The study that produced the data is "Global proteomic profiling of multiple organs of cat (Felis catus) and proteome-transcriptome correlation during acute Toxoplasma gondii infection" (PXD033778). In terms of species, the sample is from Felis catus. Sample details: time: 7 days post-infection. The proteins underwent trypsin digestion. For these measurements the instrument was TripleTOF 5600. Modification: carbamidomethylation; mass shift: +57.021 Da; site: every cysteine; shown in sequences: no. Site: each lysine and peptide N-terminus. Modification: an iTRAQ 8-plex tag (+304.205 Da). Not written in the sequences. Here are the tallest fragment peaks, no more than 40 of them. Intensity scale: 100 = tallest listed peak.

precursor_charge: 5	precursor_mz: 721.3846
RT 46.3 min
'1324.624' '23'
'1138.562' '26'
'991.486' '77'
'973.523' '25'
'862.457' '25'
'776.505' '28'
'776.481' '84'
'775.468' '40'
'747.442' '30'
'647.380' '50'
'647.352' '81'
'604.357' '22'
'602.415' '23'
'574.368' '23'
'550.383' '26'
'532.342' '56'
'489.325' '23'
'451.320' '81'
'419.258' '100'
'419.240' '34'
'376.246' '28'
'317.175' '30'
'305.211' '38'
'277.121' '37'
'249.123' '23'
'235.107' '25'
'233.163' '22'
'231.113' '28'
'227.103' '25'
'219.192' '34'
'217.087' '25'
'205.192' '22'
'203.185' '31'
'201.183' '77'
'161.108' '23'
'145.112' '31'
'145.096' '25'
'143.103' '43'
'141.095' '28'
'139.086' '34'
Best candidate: NIDQSEFEGFSFVNSEFLKPEVK - 0.90
PTMs: only the fixed ones
Molecular formula: C144[13C]21H252N37[15N]3O49
Explained intensity: 36%
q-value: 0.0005
Neutral mass: 3601.887 Da
Residues whose order the peaks leave open: D3-S5, E8-G9, F10-K19, P20-E21
Peak assignments: 419.26 b1 | 776.48 y4 | 451.32 y1 | 991.49 b6 | 532.34 b2 | 305.21 whole tag | 1138.56 b7 | 550.38 y2 | 862.46 b5 | 1324.62 b9